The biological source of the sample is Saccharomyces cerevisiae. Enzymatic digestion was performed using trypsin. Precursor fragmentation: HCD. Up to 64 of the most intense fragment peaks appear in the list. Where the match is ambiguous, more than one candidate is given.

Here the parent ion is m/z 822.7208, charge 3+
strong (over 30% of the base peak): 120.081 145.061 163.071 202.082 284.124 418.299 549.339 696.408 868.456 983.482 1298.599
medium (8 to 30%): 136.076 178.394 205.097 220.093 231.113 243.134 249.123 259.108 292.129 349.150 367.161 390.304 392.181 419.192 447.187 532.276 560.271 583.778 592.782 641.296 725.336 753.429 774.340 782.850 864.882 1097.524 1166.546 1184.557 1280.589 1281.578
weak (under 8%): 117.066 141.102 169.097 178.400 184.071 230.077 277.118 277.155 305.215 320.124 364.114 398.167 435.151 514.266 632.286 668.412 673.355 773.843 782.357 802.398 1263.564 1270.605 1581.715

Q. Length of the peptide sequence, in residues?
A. 20 residues.

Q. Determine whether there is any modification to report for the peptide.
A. Yes (a TMTpro tag on the N-terminus).

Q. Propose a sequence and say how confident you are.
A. (tmtpro)-LMFGDDNSNPADYLLEFGSG (secure, 99%)

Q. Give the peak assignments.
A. {"120.08": "Imm-F", "136.08": "Imm-Y", "141.10": "int. PA-CO", "145.06": "y2-H2O", "163.07": "y2", "169.10": "int. PA", "202.08": "y3-H2O", "205.10": "int. FG", "220.09": "y3", "230.08": "int. DN", "243.13": "int. LE", "249.12": "int. EF-CO", "259.11": "int. EF-H2O", "277.12": "int. EF", "277.16": "int. YL", "284.12": "int. PAD", "292.13": "int. FGS", "305.22": "intact tag", "320.12": "int. FGD", "349.15": "y4-H2O", "367.16": "y4", "390.30": "a1", "392.18": "int. DYL", "398.17": "int. NPAD", "418.30": "b1", "435.15": "int. FGDD", "447.19": "int. PADY", "549.34": "b2", "560.27": "int. PADYL", "668.41": "a3", "673.36": "int. PADYLL", "696.41": "b3", "753.43": "b4", "868.46": "b5", "983.48": "b6", "1097.52": "b7", "1166.55": "b8-H2O", "1184.56": "b8", "1270.61": "a9", "1280.59": "b9-H2O", "1281.58": "b9-NH3", "1298.60": "b9", "1581.72": "b12"}

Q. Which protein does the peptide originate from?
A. Retrograde regulation protein 3 (RTG3, P38165), residues 467 to 486.

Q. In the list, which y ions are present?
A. y2, y3 and y4.

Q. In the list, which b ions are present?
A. b1, b2, b3, b4, b5, b6, b7, b8, b9 and b12.